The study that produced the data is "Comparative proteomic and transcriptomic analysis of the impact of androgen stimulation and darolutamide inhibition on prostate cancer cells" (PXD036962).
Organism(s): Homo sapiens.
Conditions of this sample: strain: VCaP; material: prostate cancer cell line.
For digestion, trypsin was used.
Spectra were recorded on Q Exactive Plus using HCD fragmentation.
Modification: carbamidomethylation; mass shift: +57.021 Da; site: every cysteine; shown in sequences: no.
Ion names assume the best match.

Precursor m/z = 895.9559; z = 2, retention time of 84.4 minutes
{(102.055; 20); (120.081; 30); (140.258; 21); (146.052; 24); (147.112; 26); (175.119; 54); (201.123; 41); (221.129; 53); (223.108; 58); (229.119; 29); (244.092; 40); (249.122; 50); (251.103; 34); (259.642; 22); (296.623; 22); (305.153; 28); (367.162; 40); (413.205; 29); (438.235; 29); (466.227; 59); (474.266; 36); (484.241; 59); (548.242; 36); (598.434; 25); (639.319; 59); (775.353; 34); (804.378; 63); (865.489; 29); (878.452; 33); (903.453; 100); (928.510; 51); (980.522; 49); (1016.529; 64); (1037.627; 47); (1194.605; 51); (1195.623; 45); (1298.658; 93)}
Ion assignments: 175.119: y1; 474.266: y4; 804.378: y7; 903.453: y8; 1016.529: y9; 305.153: b2; 548.242: b4; 775.353: b6; 102.055: imm. E
Assignment: (fo)-YINENLIVNTDELGR, probability 90%
Formula: C77H123N21O28 | Taxon: Homo sapiens | Stretches of unproven order: Y1-I2, N3-E4, N5-L6, N9-D11, E12-G14